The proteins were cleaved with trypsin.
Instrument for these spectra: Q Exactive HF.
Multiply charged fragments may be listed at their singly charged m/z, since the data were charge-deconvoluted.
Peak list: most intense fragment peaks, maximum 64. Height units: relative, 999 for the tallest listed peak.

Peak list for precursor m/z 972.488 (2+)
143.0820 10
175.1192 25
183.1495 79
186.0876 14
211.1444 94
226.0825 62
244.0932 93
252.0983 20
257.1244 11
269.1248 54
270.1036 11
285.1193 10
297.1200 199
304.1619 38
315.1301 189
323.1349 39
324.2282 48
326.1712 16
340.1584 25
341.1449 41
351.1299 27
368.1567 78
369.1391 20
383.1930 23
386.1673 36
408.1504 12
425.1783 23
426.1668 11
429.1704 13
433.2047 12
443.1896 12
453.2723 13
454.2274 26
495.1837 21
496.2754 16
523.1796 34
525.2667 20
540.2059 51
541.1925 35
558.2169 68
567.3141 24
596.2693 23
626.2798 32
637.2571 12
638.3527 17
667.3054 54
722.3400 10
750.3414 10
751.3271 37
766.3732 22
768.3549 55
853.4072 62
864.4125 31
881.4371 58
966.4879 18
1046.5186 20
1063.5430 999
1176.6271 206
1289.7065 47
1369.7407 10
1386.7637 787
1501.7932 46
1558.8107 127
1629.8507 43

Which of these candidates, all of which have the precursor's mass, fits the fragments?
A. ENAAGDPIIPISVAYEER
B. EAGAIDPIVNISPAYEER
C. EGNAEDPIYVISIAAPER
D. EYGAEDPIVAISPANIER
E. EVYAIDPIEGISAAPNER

A, peptide ENAAGDPIIPISVAYEER.

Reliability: 99%
Peak annotations: 1063.54 (y9), 1386.76 (y12), 1176.63 (y10), 297.12 (b3-H2O), 315.13 (b3), 1558.81 (y14), 211.14 (internal PI), 244.09 (b2), 183.15 (internal PI-CO), 368.16 (b4-H2O), 558.22 (b6), 853.41 (y7), 226.08 (b2-H2O), 881.44 (b9), 768.35 (b8), 667.31 (y5), 540.21 (b6-H2O), 324.23 (internal PII), 1289.71 (y11), 1501.79 (y13), 1629.85 (y15), 341.14 (internal AGDP), 304.16 (y2), 751.33 (b8-NH3), 386.17 (b4), 541.19 (b6-NH3), 864.41 (b9-NH3), 175.12 (y1), 425.18 (b5-H2O), 596.27 (y4), 383.19 (internal GDPI), 766.37 (y6), 369.14 (b4-NH3), 1046.52 (y9-NH3), 966.49 (y8), 326.17 (internal DPI), 186.09 (internal NA), 433.20 (y3), 637.26 (b7-H2O), 443.19 (b5), 426.17 (b5-NH3), 257.12 (internal NAA), 1369.74 (y12-NH3), 143.08 (internal AA), 750.34 (b8-H2O)